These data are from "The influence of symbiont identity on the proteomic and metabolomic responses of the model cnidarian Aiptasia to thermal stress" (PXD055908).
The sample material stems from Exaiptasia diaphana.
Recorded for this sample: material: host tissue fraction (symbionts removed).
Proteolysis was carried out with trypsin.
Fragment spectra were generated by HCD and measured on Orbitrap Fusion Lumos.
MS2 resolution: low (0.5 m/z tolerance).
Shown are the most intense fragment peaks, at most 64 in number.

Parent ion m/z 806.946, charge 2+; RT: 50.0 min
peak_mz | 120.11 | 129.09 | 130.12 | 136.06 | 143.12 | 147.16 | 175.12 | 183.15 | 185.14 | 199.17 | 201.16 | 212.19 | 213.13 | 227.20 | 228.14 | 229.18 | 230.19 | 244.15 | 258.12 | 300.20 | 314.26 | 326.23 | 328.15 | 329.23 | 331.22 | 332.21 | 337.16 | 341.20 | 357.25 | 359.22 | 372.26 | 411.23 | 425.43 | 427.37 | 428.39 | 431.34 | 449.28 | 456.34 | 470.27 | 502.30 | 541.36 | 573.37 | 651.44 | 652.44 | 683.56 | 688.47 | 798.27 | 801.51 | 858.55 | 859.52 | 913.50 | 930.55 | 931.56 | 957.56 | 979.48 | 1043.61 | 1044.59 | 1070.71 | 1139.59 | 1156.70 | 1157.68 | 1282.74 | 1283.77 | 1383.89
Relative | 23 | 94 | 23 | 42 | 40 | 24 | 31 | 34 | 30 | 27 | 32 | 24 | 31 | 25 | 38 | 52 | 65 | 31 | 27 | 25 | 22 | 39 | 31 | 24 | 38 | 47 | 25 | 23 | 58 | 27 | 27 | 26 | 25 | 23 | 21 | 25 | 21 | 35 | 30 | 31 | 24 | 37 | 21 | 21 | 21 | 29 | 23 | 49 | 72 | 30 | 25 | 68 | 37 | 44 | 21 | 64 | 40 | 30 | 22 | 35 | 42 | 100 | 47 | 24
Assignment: TKTPDLVGLDVDIAR (confidence 99%)
Mods: none | Backbone bonds with an ion: 11 of 14 | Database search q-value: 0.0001 | From protein: Uncharacterized protein (A0A913X5C9) | Protein positions: 48-62 | Measured neutral mass: 1611.877 Da
Labelled peaks:
| m/z | ion |
|---|---|
| 175.12 | y1 |
| 212.19 | b2-H2O |
| 213.13 | b2-NH3 |
| 228.14 | y2-H2O |
| 230.19 | b2 |
| 314.26 | b3-NH3 |
| 331.22 | b3 |
| 341.20 | y3-H2O |
| 359.22 | y3 |
| 411.23 | b4-NH3 |
| 573.37 | y5 |
| 683.56 | y13-H2O^2 |
| 688.47 | y6 |
| 798.27 | parent-H2O^2 |
| 801.51 | y7 |
| 858.55 | y8 |
| 859.52 | y8 isotope |
| 957.56 | y9 |
| 1070.71 | y10 |
| 1139.59 | b11 |
| 1282.74 | y12 |
| 1283.77 | y12 isotope |
| 1383.89 | y13 |